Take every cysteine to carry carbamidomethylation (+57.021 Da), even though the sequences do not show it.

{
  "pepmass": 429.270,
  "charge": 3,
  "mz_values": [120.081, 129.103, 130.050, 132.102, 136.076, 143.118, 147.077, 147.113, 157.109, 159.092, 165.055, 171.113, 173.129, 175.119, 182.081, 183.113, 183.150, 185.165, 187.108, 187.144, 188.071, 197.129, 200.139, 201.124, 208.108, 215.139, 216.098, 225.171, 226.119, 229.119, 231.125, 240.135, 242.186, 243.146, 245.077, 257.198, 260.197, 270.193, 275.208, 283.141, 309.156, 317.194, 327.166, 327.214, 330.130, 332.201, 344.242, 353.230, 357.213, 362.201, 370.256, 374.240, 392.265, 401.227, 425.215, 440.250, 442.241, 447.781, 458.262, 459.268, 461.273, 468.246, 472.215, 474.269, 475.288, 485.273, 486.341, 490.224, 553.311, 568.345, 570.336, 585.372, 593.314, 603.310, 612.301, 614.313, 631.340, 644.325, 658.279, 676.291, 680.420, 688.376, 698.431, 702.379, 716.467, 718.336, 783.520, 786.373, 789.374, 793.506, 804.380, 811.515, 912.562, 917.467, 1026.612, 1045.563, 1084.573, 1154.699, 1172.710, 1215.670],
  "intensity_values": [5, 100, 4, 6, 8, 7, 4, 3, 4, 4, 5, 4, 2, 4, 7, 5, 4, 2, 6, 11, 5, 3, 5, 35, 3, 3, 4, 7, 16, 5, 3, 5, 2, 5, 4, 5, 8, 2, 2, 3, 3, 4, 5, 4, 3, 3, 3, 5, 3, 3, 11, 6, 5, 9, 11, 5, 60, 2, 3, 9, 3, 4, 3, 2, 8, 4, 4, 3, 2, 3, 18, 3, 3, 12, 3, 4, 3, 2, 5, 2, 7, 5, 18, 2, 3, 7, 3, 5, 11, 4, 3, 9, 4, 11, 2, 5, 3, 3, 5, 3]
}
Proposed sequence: RIGDKKITNKL
Match confidence: almost certain
Alternative assignments: none in contention
Formula: C56H104N18O16
Theoretical neutral mass: 1284.7878 Da
Explained intensity: 28%
Protein: Multifunctional fusion protein (alh-6, G5EC31)
Species: Caenorhabditis elegans
Identified fragments:
132.10: y1
242.19: y2-18
260.20: y2
270.19: b2
327.21: b3
357.21: y3-17
374.24: y3
425.22: b4-17
442.24: b4
447.78: b8-18^2+
458.26: y4-17
475.29: y4
553.31: b5-17
570.34: b5
680.42: b6-18
698.43: b6
716.47: y6
783.52: a7
793.51: b7-18
811.52: b7
912.56: b8
1026.61: b9
1154.70: b10

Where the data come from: The sample originates from Caenorhabditis elegans. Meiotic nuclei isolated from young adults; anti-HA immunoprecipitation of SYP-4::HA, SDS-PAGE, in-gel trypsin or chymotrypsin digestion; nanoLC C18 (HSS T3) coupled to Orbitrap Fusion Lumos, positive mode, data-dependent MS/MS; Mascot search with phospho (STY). Experimental condition: strain: syp-4::ha(ie29); gfp::cosa-1(meIs8); genotype: HA-tagged SYP-4, GFP-tagged COSA-1; material: meiotic nuclei from germline; time: young adult (48 hours after L1); medium: peptone-enriched nematode growth medium with E. coli OP50; treatment: bait: anti-HA antibody (SYP-4::HA); extract: anti-HA immunoprecipitation, in-gel digestion. The peptides come from proteins digested with chymotrypsin.